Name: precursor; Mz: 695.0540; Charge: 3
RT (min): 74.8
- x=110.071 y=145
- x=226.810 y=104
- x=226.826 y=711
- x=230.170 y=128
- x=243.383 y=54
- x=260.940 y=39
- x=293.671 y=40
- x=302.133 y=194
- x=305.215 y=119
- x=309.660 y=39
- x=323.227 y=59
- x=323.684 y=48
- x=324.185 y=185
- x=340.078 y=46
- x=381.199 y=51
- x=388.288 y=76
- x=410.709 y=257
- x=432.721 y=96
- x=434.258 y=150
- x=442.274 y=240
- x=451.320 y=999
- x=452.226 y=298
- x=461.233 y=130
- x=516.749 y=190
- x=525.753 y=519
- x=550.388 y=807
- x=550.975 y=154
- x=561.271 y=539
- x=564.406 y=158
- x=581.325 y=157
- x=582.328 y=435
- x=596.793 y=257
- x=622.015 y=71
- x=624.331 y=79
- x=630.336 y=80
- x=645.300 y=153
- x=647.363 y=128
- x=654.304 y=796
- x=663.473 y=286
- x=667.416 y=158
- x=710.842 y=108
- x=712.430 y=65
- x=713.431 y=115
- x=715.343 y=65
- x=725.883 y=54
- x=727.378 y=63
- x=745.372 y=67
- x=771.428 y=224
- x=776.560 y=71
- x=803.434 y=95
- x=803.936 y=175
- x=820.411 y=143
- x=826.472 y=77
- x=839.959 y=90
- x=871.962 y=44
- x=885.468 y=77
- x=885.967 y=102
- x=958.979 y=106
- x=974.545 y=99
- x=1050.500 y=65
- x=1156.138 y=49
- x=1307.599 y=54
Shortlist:
1. [+304.2071]-HMGW[+3.9949]TEAADLIVK[+304.2071], 90%
Modifications: a TMTpro tag on the N-terminus, oxidation to kynurenine on W4 and a TMTpro tag on K13 | Theoretical neutral mass: 2082.1429 Da | Share of listed intensity explained: 58% | Neutral mass: 2082.140 Da | Stretches of unproven order: M2-G3
Ion assignments:
451.320  y1+
550.388  y2+
654.304  b9++
561.271  b7++
525.753  b6++
452.226  b5-H2O++
663.473  y3+
410.709  b4++
596.793  b8++
442.274  b1+
302.133  internal-TEA
516.749  b6-H2O++
645.300  b9-H2O++
110.071  H immonium
820.411  b4+
461.233  b5++
305.215  intact tag
710.842  b10++
630.336  b3+
776.560  y4+
1050.500  b6+
1307.599  b9+

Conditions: For digestion, trypsin was used. Data acquired on Orbitrap Fusion Lumos.